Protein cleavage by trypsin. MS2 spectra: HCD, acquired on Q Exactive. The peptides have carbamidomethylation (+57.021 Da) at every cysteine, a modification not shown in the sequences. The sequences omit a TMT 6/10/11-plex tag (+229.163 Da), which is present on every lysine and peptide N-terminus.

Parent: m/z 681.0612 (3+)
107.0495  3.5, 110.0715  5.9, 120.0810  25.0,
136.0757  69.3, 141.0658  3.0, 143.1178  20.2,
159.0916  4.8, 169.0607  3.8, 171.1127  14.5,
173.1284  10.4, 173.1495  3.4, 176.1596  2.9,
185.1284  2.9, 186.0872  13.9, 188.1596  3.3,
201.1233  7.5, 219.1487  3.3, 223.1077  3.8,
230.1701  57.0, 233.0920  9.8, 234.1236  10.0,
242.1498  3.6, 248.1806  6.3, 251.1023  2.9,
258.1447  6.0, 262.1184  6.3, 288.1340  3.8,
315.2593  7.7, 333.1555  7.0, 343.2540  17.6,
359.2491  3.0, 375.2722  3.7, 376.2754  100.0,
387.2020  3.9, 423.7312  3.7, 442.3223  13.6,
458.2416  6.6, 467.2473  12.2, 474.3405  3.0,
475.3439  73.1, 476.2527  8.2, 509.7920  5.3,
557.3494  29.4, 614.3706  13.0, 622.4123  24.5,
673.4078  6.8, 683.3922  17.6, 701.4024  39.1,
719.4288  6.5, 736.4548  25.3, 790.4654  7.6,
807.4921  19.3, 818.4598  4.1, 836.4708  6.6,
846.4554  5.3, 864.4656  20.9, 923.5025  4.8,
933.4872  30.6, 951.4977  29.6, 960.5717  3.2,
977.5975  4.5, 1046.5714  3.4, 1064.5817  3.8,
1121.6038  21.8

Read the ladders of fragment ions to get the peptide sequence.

Precursor at m/z 681.0612 and 3+, hence neutral mass 2040.162 Da.

y ions read from the C-terminal end; the starting point is water plus a proton (19.018):
y1 376.2754: +357.2576 = K(+229.16)
y2 475.3439: +99.0685 = V
y3 622.4123: +147.0684 = F
y4 736.4548: +114.0425 = N
y5 807.4921: +71.0373 = A
y7 977.5975: +170.1054 = possibly A + V, or G + L/I
From the final y ion to the whole peptide (MH+): 1063.57 = a gap (residues unknown)

From the N-terminus, the b series, with one proton (1.007) as its origin:
b1 343.2540: +342.2467 = L/I with the terminal +229.16
b2 442.3223: +99.0683 = V
b3 557.3494: +115.0271 = D
b4 614.3706: +57.0212 = G
b5 701.4024: +87.0318 = S
b6 864.4656: +163.0632 = Y
b7 951.4977: +87.0321 = S
b8 1064.5817: +113.0840 = L/I
b9 1121.6038: +57.0221 = G

Between the cleavages of b 1121.6038 and y 807.4921, by the precursor mass: 113.08 = L/I

Peptide match LVDGSYSIGIANFVK; calc. mass 2040.166 Da. Note that the steps do not separate L from I.

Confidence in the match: 99%
Annotation: {"376.2754": "y1", "475.3439": "y2", "622.4123": "y3", "736.4548": "y4", "807.4921": "y5", "977.5975": "y7", "343.2540": "b1", "442.3223": "b2", "557.3494": "b3", "614.3706": "b4", "701.4024": "b5", "864.4656": "b6", "951.4977": "b7", "1064.5817": "b8", "1121.6038": "b9", "359.2491": "y1-NH3", "719.4288": "y4-NH3", "790.4654": "y5-NH3", "960.5717": "y7-NH3", "683.3922": "b5-H2O", "846.4554": "b6-H2O", "933.4872": "b7-H2O", "1046.5714": "b8-H2O", "315.2593": "a1", "673.4078": "a5", "836.4708": "a6", "923.5025": "a7", "143.1178": "internal IG-CO", "171.1127": "internal IG", "173.1284": "internal SI-CO", "185.1284": "internal IA", "186.0872": "internal AN", "201.1233": "internal SI", "223.1077": "internal SY-CO", "233.0920": "internal SY-H2O", "234.1236": "internal NF-CO", "242.1498": "internal GIA", "251.1023": "internal SY", "258.1447": "internal SIG", "262.1184": "internal NF", "333.1555": "internal ANF", "120.0810": "imm. F", "136.0757": "imm. Y", "230.1701": "whole tag"}